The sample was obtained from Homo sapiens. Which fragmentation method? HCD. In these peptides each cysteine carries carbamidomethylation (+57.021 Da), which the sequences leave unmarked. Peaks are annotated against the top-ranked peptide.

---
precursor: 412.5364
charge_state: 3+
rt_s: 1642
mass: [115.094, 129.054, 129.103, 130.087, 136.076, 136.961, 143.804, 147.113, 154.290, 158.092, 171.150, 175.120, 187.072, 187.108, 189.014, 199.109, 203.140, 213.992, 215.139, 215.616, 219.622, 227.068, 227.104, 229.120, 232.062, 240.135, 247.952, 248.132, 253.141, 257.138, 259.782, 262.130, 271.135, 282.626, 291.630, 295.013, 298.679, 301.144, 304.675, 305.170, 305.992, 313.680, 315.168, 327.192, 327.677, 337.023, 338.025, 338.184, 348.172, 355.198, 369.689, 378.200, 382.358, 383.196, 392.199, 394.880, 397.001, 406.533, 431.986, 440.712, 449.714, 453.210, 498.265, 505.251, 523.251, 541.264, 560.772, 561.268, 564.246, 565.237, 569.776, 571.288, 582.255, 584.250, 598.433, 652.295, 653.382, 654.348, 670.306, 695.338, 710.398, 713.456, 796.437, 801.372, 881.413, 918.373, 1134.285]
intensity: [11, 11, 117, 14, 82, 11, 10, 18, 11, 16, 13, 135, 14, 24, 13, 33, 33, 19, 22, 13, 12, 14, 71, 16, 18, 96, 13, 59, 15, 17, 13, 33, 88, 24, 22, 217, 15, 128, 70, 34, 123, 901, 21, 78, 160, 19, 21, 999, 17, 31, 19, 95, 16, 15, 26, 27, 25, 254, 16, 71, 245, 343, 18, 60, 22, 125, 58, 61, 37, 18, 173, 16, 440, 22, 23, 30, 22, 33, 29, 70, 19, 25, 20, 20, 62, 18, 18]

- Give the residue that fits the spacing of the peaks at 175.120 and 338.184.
  Gap: 163.064 | Match: tyrosine (Y) | Residue mass: 163.063

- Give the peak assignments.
  175.120: y1; 338.184: y2; 453.210: y3; 582.255: y4; 291.630: y4++; 695.338: y5; 348.172: y5++; 881.413: y7; 505.251: y8++; 569.776: y9++; 227.104: b2; 355.198: b3; 541.264: b5; 271.135: b5++; 654.348: b6; 327.677: b6++; 392.199: b7++; 449.714: b8++; 158.092: y1-NH3; 564.246: y4-H2O; 282.626: y4-H2O++; 560.772: y9-H2O++; 561.268: y9-NH3++; 523.251: b5-H2O; 262.130: b5-H2O++; 383.196: b7-H2O++; 440.712: b8-H2O++; 199.109: a2; 406.533: precursor-H2O+++; 187.072: int(GE); 315.168: int(EKG); 136.076: immonium Y

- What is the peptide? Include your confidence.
  PEKGEIEDYR
Probability correct: 0.99
Alternative assignments: none

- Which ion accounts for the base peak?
  The ion y2 gives the peak at m/z 338.184; it corresponds to the last 2 residues (YR), charge 1+.